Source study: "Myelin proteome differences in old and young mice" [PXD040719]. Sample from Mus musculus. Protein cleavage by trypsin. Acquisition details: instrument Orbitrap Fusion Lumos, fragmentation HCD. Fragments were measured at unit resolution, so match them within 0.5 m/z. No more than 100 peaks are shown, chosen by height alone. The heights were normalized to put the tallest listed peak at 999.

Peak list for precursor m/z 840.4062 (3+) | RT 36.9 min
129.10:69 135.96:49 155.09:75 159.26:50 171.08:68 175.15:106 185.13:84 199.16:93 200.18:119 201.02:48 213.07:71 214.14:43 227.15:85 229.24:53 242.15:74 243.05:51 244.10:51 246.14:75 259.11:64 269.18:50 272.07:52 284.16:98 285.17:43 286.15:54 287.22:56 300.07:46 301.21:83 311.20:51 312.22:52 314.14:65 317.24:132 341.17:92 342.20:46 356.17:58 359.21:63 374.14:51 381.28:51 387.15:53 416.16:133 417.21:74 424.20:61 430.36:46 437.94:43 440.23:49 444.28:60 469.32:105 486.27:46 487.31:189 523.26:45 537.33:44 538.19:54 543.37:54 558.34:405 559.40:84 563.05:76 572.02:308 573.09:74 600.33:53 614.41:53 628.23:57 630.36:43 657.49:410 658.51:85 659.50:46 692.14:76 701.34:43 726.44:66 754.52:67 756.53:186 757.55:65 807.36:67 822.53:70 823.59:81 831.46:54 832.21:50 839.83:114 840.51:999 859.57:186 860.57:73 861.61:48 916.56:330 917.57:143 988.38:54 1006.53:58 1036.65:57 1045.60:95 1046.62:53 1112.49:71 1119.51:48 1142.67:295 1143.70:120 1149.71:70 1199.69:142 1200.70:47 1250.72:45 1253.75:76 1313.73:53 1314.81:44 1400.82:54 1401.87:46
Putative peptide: GAASSTDSLDTLSNGPEGCVVAAVAAR, 99%
Modifications: none
Precursor mass error: -0.1 ppm
Bond coverage: 20 of 26
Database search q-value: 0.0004
From protein: Neurofilament heavy polypeptide (Nefh, P19246)
Position in protein: 67-93
Fragment ions: y1 (175.15) | y2 (246.14) | y3 (317.24) | y3 2+ (159.26) | y4 (416.16) | y5 (487.31) | y6 (558.34) | y7 (657.49) | y8 (756.53) | y9 (859.57) | y10 (916.56) | y11 (1045.60) | y12 (1142.67) | y12 2+ (572.02) | y13 (1199.69) | y13 2+ (600.33) | y14 (1313.73) | y15 (1400.82) | b2 (129.10) | b3 (200.18) | b4 (287.22) | b5 (374.14) | b11 (1006.53) | b12 (1119.51) | y5-H2O (469.32) | b4-H2O (269.18) | b5-H2O (356.17) | y6 isotope (559.40) | y7 isotope (658.51) | y9 isotope (860.57) | y10 isotope (917.57) | y11 isotope (1046.62) | y12 isotope (1143.70) | y13 isotope (1200.70) | y14 isotope (1314.81) | y15 isotope (1401.87)